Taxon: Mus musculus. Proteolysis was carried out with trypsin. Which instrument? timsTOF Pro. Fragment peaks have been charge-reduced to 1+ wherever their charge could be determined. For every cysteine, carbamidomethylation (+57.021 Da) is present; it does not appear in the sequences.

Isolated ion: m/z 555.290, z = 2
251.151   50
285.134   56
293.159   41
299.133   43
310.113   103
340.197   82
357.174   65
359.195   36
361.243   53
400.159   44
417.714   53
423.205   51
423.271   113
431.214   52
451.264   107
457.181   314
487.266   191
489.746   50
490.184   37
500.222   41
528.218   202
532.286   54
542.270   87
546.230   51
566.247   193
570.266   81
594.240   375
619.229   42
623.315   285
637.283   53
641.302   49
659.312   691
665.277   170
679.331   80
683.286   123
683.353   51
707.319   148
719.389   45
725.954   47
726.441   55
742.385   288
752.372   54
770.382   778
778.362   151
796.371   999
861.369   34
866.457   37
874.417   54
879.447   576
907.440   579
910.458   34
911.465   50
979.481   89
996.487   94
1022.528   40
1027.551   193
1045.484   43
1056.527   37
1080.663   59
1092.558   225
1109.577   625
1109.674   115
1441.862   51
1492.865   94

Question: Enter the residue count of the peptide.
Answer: Length: 10 residues.

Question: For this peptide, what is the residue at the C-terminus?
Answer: That is leucine or isoleucine (L/I).

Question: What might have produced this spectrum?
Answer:
- SLLHGDFHAL 99%

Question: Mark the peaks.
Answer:
| m/z | ion |
|---|---|
| 251.151 | internal LH |
| 285.134 | internal FH |
| 310.113 | internal HGD |
| 340.197 | y3 |
| 400.159 | internal DFH |
| 423.271 | a4 |
| 451.264 | b4 |
| 457.181 | internal HGDF |
| 487.266 | y4 |
| 489.746 | b9 2+ |
| 623.315 | b6 |
| 641.302 | y6-H2O |
| 659.312 | y6 |
| 742.385 | a7 |
| 752.372 | b7-H2O |
| 770.382 | b7 |
| 778.362 | y7-H2O |
| 796.371 | y7 |
| 879.447 | a8 |
| 907.440 | b8 |
| 1109.577 | prec |

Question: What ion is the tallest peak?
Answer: Peak at m/z 796.371, assigned y7: the last 7 residues (HGDFHAL), charge 1+.